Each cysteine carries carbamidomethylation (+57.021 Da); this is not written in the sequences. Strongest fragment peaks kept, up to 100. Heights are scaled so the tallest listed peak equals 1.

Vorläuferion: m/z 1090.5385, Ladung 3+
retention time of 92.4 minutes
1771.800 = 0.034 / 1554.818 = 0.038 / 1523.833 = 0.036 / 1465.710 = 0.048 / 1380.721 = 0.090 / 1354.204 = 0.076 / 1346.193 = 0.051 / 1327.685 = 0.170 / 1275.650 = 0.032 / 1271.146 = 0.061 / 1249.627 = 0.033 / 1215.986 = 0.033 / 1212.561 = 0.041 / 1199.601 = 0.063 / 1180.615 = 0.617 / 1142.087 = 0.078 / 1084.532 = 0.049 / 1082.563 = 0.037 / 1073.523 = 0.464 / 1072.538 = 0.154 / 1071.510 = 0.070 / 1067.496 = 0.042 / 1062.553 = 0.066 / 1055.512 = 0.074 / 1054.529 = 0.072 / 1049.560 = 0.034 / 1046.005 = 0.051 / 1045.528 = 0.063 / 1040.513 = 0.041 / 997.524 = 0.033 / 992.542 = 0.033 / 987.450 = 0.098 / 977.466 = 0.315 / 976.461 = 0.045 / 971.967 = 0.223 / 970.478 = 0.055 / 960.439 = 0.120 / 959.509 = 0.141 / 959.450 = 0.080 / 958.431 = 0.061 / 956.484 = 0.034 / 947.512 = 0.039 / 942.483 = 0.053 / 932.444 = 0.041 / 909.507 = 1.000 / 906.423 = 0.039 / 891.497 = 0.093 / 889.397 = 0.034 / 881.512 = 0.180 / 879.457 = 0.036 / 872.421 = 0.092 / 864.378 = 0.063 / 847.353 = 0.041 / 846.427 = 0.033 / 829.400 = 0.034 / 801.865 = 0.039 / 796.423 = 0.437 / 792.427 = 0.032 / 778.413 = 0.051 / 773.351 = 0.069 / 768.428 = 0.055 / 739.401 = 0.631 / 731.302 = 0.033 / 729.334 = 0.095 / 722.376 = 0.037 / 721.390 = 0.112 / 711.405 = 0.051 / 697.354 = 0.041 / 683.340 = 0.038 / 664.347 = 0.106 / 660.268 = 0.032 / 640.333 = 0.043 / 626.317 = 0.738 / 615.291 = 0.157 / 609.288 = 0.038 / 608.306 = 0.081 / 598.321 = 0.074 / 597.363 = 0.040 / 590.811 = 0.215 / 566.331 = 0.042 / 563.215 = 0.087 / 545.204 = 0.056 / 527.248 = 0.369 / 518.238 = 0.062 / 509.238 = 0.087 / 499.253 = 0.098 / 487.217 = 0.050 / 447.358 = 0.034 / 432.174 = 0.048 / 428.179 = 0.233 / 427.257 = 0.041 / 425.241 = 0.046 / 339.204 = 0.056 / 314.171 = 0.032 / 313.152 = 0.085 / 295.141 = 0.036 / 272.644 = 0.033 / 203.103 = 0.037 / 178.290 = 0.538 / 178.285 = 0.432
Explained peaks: 518.238 is y4; 615.291 is y5; 729.334 is y6; 970.478 is y8; 1180.615 is y10; 590.811 is y10²⁺; 1327.685 is y11; 664.347 is y11²⁺; 1554.818 is y13; 1142.087 is y20²⁺; 1199.601 is y21²⁺; 1354.204 is y24²⁺; 203.103 is b2; 432.174 is b4; 563.215 is b5; 660.268 is b6; 773.351 is b7; 872.421 is b8; 987.450 is b9; 1212.561 is b11; 545.204 is b5-H2O; 959.450 is a9; 1084.532 is parent-H2O³⁺; 339.204 is int(PLQ); 425.241 is int(PIVD); 566.331 is int(PLQIN)
Assignment: TTNDMPIVDPQGFDALNLFPLQINPHFTN - 0.99
PTMs: none
Elemental formula: C148H221N37O45S
Precursor mass error: +2.3 ppm
Bonds covered: 15 of 28
Organism: Escherichia coli
Measured neutral mass: 3268.594 Da
Order not fixed by the main ion series: N3-D4, P10-Q11, G12-L16, N17-L18, P20-L21, Q22-I23, H26-N29

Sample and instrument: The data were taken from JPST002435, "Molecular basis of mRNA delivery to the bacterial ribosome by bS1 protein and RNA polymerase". The sample was sourced from Escherichia coli. Sample conditions: fraction: peptide SEC fraction 6. Protease: trypsin. The mass spectrometer used was Orbitrap Fusion Lumos, with HCD as the fragmentation method.